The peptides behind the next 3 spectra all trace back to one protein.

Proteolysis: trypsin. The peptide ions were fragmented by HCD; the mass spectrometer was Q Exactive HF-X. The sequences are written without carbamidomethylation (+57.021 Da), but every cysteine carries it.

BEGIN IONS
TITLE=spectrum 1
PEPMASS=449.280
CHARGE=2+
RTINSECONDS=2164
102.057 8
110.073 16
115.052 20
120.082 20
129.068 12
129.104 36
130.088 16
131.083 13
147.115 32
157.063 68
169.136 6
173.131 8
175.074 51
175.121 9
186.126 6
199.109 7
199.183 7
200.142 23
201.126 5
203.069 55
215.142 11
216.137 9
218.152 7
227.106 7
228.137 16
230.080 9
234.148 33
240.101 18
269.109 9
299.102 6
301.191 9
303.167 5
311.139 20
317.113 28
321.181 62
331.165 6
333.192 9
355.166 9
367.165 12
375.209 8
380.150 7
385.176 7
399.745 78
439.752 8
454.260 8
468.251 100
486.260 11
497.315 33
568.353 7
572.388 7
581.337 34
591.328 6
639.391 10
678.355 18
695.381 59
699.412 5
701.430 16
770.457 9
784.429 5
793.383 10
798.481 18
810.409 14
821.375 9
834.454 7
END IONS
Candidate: VPEQILAK
Conf.: 0.99
Other contenders: none close
Assigned peaks:
102.06	imm. E
129.10	y1-H2O
130.09	y1-NH3
147.12	y1
169.14	a2
200.14	y2-H2O
201.13	y2-NH3
218.15	y2
399.75	y7++
572.39	y5
701.43	y6
798.48	y7
Looks chimeric with: SDNIFSSK [z=2] - b2 203.07, y2 234.15, b3 317.11, y3 321.18, y4 468.25, y5 581.34, y6 695.38, y7 810.41

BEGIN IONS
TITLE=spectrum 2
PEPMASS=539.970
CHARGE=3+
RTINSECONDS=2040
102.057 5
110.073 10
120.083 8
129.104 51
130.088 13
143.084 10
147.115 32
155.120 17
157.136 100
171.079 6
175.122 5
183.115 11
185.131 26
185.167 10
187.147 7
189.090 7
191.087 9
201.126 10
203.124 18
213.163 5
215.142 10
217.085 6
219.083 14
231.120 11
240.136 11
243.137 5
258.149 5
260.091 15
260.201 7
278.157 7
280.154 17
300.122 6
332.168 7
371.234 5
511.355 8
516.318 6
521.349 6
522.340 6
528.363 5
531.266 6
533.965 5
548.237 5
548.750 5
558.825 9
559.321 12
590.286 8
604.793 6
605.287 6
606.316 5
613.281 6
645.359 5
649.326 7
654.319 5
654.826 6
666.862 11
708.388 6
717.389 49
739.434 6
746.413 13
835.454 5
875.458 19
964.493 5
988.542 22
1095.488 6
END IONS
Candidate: AITSEKLETEQQLK
Conf.: 0.99
Other contenders: none close
Assigned peaks:
102.06	imm. E
129.10	y1-H2O
130.09	y1-NH3
147.12	y1
157.14	a2
171.08	int. TS-H2O
185.13	b2
187.15	int. IT-CO
189.09	int. TS
215.14	int. IT
217.09	int. SE
240.14	int. EK-H2O
243.14	int. LE
258.15	int. EK
260.20	y2
371.23	y3-NH3
516.32	y4
533.97	precursor-H2O+++
558.83	y9++
645.36	y5
666.86	y11++
708.39	y12-H2O++
717.39	y12++
746.41	y6
875.46	y7
988.54	y8

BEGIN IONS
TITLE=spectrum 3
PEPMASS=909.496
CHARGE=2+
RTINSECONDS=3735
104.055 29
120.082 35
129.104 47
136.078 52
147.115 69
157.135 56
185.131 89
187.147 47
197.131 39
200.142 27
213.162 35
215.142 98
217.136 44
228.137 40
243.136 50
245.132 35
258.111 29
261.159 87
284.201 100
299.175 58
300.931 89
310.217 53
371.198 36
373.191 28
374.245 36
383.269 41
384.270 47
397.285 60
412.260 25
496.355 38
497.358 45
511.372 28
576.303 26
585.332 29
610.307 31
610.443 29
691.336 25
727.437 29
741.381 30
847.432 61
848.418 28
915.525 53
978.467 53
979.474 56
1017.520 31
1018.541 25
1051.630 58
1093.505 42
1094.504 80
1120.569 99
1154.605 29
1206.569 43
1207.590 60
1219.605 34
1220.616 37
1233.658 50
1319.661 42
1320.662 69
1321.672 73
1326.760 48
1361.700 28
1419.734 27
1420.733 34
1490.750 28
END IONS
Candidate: ITIEQLDELM(ox)ELINK
Conf.: 0.99
Other contenders: none close
Assigned peaks:
104.06	imm. M
129.10	y1-H2O
147.12	y1
187.15	a2
197.13	b2-H2O
215.14	b2
261.16	y2
310.22	b3-H2O
371.20	int. IEQ
374.25	y3
585.33	b5
1120.57	y9
1233.66	y10
1490.75	y12

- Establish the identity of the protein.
  Nuclease SbcCD subunit C (CKN69_09355, A0A7Z8CXX8, Carnobacterium divergens).

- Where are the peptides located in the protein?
  VPEQILAK (94-101), AITSEKLETEQQLK (342-355), ITIEQLDELMELINK (386-400).

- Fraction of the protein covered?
  4% of the sequence (37 out of 1044 residues).